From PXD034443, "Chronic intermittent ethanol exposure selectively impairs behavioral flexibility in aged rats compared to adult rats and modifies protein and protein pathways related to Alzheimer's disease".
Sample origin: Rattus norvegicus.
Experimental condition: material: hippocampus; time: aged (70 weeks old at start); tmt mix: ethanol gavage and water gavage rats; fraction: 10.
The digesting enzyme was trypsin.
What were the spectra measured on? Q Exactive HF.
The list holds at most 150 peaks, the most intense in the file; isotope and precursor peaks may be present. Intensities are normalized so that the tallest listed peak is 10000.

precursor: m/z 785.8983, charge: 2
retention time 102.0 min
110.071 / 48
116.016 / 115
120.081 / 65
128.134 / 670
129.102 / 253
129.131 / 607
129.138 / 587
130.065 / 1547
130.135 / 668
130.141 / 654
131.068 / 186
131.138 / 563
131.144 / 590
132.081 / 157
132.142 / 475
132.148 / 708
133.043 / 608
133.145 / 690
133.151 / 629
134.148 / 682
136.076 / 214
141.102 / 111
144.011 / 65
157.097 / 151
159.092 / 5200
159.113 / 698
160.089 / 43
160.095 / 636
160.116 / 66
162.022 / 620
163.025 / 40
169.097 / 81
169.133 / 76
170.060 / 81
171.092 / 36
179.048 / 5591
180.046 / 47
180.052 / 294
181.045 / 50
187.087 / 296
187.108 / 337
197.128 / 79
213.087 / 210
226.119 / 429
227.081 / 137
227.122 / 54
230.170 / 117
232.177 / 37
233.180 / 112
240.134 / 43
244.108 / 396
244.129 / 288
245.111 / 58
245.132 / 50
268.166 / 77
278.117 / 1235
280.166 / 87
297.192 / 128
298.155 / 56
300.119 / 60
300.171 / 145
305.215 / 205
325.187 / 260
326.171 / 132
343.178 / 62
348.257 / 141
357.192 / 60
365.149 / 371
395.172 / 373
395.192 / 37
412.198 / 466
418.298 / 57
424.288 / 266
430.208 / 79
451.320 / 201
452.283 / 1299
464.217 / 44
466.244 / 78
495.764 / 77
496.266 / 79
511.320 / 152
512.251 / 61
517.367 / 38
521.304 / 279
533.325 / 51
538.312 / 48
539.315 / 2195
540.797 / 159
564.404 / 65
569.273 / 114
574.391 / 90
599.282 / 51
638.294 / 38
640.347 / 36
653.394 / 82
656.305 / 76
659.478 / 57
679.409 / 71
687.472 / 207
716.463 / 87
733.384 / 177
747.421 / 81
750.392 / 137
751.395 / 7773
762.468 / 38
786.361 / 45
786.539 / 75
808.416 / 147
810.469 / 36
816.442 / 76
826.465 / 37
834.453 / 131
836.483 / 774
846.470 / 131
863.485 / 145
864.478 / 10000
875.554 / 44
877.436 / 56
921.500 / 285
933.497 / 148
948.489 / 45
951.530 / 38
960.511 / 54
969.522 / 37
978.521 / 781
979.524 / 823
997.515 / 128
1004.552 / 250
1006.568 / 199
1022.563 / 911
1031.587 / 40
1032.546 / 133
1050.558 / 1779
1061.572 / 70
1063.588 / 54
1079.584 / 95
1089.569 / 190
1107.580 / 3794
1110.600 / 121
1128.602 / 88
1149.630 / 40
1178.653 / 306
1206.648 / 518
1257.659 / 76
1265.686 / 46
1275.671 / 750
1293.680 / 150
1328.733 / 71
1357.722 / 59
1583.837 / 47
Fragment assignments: y(1) (179.048); y(2) (278.117); y(3) (365.149); y(4) (464.217); b(1) (452.283); b(2) (539.315); b(4) (751.395); b(5) (864.478); b(6) (1050.558); b(7) (1107.580); b(8) (1206.648); b(9) (1293.680); b(2)-H2O (521.304); b(4)-H2O (733.384); b(5)-H2O (846.470); b(6)-H2O (1032.546); b(7)-H2O (1089.569); b(9)-H2O (1275.671); a(1) (424.288); a(2) (511.320); a(5) (836.483); a(6) (1022.563); a(7) (1079.584); a(8) (1178.653); a(9) (1265.686); internal GV-CO (129.102); internal GV (157.097); internal VS-CO (159.113); internal VS-H2O (169.097); internal VS (187.108); internal PD (213.087); internal GVS-H2O (226.119); internal WG (244.108); internal GVS (244.129); internal SPD (300.119); internal LW (300.171); internal PDL (326.171); internal WGV (343.178); internal LWG (357.192); internal WGVS (430.208); internal PDLW (512.251); internal PDLWG (569.273); imm. F (120.081); imm. C(cam) (133.043); imm. W (159.092); tag ion (305.215); reporter (128.134); reporter (129.131); reporter (129.138); reporter (130.135); reporter (130.141); reporter (131.138); reporter (131.144); reporter (132.142); reporter (132.148); reporter (133.145); reporter (133.151); reporter (134.148); imm. W isotope (160.095); internal VS-CO isotope (160.116); y(1) isotope (180.052); internal GVS-H2O isotope (227.122); internal WG isotope (245.111); internal GVS isotope (245.132)
Leading candidate: [TMTpro]-FSPDLWGVSVC[Carbamidomethyl] (confident, 99%)
Precursor mass error: -0.1 ppm
Cleavages seen: 9 of 10
Organism: Rattus norvegicus
Observed mass: 1569.782 Da
Termini: one end was not made by the enzyme
Stretches of unproven order: P3-D4